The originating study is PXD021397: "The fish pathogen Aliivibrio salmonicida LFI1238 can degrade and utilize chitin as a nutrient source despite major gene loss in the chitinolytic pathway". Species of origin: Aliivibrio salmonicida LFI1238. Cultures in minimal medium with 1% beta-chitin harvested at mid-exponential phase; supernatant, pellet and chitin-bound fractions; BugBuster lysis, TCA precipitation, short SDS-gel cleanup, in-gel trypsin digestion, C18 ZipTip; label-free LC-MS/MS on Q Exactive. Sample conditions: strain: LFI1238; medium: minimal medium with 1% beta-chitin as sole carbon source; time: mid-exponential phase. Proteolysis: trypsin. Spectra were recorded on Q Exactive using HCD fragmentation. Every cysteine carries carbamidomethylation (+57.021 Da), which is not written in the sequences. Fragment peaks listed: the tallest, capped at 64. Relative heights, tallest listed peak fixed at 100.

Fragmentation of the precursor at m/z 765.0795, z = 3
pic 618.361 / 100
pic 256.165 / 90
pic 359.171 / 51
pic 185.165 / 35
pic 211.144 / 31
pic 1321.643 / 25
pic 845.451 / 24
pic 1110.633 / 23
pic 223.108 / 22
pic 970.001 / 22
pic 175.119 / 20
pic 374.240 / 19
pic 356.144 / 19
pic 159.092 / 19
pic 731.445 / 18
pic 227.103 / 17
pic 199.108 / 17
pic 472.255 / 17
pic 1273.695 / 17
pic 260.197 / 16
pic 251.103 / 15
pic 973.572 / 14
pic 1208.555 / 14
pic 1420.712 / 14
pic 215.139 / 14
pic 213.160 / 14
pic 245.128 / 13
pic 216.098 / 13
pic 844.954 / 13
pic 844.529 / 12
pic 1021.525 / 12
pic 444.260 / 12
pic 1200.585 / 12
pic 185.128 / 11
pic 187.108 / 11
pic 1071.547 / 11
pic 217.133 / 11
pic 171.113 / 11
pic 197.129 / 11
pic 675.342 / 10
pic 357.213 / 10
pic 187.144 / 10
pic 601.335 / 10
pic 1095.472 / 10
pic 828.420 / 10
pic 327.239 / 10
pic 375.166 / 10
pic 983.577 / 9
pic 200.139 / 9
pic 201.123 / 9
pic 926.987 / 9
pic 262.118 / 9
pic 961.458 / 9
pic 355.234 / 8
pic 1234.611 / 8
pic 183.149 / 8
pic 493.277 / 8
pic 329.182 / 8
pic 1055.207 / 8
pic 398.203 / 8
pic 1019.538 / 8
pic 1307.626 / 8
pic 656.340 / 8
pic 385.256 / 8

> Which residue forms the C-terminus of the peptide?
K (lysine).

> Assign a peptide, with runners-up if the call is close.
AAIVSYSQSLYHELLPFNIK
Assignment confidence: 0.99

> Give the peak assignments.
[(256.165, "b3"), (260.197, "y2"), (327.239, "a4"), (329.182, "internal QSL"), (355.234, "b4"), (357.213, "y3-NH3"), (359.171, "internal PFN"), (374.240, "y3"), (472.255, "internal LPFN"), (493.277, "internal HELL"), (601.335, "y5-NH3"), (618.361, "y5"), (731.445, "y6"), (844.529, "y7"), (844.954, "y14 2+"), (845.451, "y14 2+ M+1"), (970.001, "y16 2+"), (973.572, "y8"), (1019.538, "y17 2+"), (1110.633, "y9"), (1273.695, "y10")]

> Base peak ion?
m/z 618.361, ion y5, the last 5 residues (PFNIK), charge 1+.

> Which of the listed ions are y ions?
y2, y3, y5, y6, y7, y8, y9, y10, y14, y16 and y17.